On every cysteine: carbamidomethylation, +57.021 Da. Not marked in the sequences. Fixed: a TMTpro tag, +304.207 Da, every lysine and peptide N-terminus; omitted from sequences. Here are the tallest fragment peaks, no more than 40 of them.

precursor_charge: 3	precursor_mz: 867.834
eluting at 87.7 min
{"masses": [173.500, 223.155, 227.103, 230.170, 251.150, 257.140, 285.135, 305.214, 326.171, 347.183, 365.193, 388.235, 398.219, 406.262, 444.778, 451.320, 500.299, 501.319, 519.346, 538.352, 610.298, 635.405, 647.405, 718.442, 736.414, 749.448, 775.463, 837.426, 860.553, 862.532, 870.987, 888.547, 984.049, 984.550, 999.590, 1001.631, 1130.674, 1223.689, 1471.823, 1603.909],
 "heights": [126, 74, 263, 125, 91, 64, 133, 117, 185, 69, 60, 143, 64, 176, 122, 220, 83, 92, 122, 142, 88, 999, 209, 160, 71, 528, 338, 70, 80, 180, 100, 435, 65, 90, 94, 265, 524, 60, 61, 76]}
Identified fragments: {"635.405": "y3", "749.448": "y4", "1130.674": "b8", "888.547": "b6", "775.463": "b5", "1001.631": "b7", "227.103": "int. EP", "451.320": "y1", "647.405": "b3", "326.171": "int. PEV", "862.532": "y5", "406.262": "b1", "718.442": "b4", "538.352": "y2", "285.135": "int. FH", "519.346": "b2", "305.214": "tag ion", "999.590": "y6", "251.150": "int. HL", "984.550": "b15++ iso1", "610.298": "int. PEVFH", "500.299": "y6++", "860.553": "a6", "223.155": "int. HL-CO", "736.414": "y10++", "984.049": "b15++", "398.219": "int. FHL", "257.140": "int. FH-CO", "1471.823": "y10", "365.193": "int. HLN"}
Suggested sequence: TLQAGLLEPEVFHLNPSK
Assignment confidence: very strong, 99%
Cleavages seen: 14 of 17; Taxon: Rattus norvegicus; Residues whose order the peaks leave open: P9-F12

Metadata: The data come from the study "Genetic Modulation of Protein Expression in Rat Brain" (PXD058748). The specimen is from Rattus norvegicus. Sample details: material: whole brain. Digestion: trypsin. Which instrument and fragmentation? Orbitrap Fusion and HCD.